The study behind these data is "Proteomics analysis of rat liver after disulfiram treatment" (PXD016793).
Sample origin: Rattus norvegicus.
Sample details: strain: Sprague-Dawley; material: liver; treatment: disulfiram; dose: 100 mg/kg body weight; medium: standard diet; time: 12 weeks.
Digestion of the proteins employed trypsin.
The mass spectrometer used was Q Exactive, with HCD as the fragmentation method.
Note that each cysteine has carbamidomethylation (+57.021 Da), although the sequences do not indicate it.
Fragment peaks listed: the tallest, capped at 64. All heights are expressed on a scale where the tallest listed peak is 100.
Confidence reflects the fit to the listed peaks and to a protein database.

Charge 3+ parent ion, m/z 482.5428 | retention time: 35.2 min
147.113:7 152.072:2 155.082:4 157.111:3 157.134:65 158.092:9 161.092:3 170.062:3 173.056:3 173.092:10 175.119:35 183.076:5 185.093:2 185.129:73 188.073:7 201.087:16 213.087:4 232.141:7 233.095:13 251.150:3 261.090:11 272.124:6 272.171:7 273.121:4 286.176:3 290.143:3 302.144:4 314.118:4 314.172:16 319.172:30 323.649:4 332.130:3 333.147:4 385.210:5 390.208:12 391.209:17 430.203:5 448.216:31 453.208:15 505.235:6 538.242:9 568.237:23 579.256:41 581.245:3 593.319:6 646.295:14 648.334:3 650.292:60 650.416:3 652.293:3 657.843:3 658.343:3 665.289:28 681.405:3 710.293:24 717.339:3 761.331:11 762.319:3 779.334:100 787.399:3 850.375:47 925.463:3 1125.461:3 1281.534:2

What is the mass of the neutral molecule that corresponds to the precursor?
1444.607 Da, where the mass equals 3 times (m/z − 1.00728).

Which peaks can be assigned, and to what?
175.119 → y(1)
290.143 → y(2)
453.208 → y(3)
568.237 → y(4)
665.289 → y(5)
333.147 → y(5)++
391.209 → b(3)
538.242 → b(4)
710.293 → b(6)
158.092 → y(1)-NH3
273.121 → y(2)-NH3
646.295 → b(6)-CH4SO

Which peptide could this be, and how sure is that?
RYAM[Oxidation]GDAPDYDR
Chance of being right: 0.99